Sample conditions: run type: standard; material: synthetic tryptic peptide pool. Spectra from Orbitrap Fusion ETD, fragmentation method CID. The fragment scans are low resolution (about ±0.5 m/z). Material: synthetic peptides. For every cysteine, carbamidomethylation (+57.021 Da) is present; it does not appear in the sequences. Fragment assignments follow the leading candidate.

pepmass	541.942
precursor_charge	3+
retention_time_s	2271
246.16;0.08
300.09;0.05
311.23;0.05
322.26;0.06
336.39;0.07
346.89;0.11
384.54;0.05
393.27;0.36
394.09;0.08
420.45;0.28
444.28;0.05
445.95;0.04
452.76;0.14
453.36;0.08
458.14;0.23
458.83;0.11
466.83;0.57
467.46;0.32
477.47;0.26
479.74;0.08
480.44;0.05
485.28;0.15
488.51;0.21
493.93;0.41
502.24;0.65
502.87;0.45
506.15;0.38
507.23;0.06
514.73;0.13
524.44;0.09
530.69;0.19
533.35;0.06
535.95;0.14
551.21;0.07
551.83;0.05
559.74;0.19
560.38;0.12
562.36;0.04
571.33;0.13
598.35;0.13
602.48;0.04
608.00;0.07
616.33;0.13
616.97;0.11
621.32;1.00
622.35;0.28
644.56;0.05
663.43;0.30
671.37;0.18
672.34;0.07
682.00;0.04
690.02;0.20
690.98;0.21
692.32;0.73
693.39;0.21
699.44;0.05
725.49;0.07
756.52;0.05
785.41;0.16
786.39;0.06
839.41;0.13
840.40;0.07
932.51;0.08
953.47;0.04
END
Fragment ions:
246.16  y2
506.15  y4
621.32  y5
311.23  y5++
692.32  y6
346.89  y6++
839.41  y7
420.45  y7++
953.47  y8
477.47  y8++
562.36  y10++
671.37  b6
336.39  b6++
785.41  b7
932.51  b8
466.83  b8++
502.24  b9++
559.74  b10++
616.33  b11++
690.02  b12++
725.49  b13++
393.27  y3 or b7++
535.95  precursor-H2O+++
507.23  y4 isotope
622.35  y5 isotope
672.34  b6 isotope
693.39  y6 isotope
786.39  b7 isotope
840.40  y7 isotope
Peptide: LRACGLNFADLM(ox)AR, 0.99
PTMs: oxidation on M12
Monoisotopic mass: 1622.8021 Da
Matched intensity: 60%
Bond coverage: 9 of 13
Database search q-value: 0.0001
Order not fixed by the main ion series: L1-C4, G5-L6